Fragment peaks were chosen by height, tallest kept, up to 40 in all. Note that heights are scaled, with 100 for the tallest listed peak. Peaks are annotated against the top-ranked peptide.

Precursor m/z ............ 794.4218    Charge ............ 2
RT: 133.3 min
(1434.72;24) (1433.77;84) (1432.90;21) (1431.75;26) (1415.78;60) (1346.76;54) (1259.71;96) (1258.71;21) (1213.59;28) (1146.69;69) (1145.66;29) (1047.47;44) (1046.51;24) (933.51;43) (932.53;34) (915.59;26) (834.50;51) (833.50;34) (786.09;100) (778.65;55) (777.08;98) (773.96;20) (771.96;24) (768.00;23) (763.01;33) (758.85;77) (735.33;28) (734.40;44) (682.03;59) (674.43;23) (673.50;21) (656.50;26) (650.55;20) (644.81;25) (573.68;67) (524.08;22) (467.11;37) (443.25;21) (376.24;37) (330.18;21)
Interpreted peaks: 330.18 (y3 +SSH), 443.25 (y4 +L), 656.50 (y6 +NV), 734.40 (b5), 833.50 (b6 +V), 932.53 (b7 +V), 1046.51 (b8 +N), 1145.66 (b9 +V), 1258.71 (b10 +L), 915.59 (b7-NH3), 1415.78 (b12-NH3)
Peptide: [TMT6plex]-FGNADVVNVLSSH (0.99)
Elemental formula: C67[13C]4H111N18[15N]O22 | Error: +2.2 ppm | Backbone bonds with an ion: 6 of 12 | Source protein: Ankyrin repeat and LEM domain-containing protein 2 (ANKLE2, Q86XL3) | Location: 422-434 | Species: Homo sapiens | Neutral mass: 1586.829 Da | Peptide ends: one end was not made by the enzyme | Stretches of unproven order: F1-D5, S11-H13

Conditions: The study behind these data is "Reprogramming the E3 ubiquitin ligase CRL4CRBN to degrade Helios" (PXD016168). Species sampled: Homo sapiens. Sample conditions: run type: fraction series; strain: Jurkat; material: cells; health: T-cell acute lymphoblastic leukemia cell line; time: 4 hours; tmt channels: vehicle (DMSO) x3, ALV1 1 µM, ALV2 1 µM; fraction: 7. Proteins were digested with trypsin. Instrument: Orbitrap Fusion Lumos (fragmentation by CID). MS2 resolution: low (0.5 m/z tolerance).